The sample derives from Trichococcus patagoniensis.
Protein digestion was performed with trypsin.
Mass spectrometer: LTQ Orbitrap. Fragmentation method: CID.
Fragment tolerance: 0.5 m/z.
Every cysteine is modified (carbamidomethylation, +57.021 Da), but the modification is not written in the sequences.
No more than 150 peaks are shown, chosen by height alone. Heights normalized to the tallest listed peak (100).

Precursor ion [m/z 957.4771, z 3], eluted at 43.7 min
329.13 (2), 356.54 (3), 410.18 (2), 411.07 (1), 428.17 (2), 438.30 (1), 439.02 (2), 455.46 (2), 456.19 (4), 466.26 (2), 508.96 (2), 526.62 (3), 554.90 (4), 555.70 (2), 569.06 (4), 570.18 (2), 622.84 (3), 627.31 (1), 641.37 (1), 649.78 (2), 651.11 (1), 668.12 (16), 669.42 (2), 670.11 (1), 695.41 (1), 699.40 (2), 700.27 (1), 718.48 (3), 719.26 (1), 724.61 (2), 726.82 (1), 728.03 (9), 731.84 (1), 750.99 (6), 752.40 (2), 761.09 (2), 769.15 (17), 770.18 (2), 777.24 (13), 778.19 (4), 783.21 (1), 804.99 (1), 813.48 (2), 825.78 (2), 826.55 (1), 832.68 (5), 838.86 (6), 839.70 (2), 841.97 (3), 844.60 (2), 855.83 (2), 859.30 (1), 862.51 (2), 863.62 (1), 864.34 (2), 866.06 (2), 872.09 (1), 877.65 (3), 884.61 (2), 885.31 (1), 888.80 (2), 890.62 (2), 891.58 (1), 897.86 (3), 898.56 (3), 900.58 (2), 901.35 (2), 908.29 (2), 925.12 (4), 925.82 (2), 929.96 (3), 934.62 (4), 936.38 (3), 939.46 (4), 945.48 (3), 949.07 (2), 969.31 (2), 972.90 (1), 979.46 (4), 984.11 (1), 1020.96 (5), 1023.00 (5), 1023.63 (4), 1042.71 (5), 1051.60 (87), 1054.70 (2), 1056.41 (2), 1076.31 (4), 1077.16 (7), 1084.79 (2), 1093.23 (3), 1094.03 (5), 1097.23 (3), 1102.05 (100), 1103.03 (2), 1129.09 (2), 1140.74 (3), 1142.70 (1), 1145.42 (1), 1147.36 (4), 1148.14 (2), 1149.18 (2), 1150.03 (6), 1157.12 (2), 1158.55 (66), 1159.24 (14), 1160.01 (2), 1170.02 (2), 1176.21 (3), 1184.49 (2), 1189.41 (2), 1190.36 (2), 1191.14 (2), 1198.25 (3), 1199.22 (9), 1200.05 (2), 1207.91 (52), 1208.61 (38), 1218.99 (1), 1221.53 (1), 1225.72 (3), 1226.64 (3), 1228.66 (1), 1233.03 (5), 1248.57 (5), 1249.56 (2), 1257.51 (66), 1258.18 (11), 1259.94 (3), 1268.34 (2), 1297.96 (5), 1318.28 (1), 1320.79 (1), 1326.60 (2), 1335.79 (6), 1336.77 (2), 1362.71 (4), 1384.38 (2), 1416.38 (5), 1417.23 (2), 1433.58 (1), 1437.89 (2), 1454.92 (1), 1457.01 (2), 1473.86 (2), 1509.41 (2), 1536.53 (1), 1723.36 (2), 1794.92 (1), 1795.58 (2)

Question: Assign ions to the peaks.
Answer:
1076.31	y9
1147.36	y10 +A
777.24	y14 2+
1023.00	y18 2+
1051.60	y19 2+ +G
1102.05	y20 2+ +T
1158.55	y21 2+ +L
1207.91	y22 2+ +V
1257.51	y23 2+ +V
456.19	b5
668.12	b7 +VL
769.15	b8 +T
1416.38	b14
897.86	b18 2+
728.03	y13 2+ or b15-H2O 2+
1199.22	y22-H2O 2+ or y22-NH3 2+
770.18	b8 13C
1417.23	b14 13C

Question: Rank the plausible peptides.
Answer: AEGVVVLTGM(ox)NTEVGHIANMLQNAEEK [99%]

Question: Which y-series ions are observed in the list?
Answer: y9, y10, y14, y18, y19, y20, y21, y22 and y23.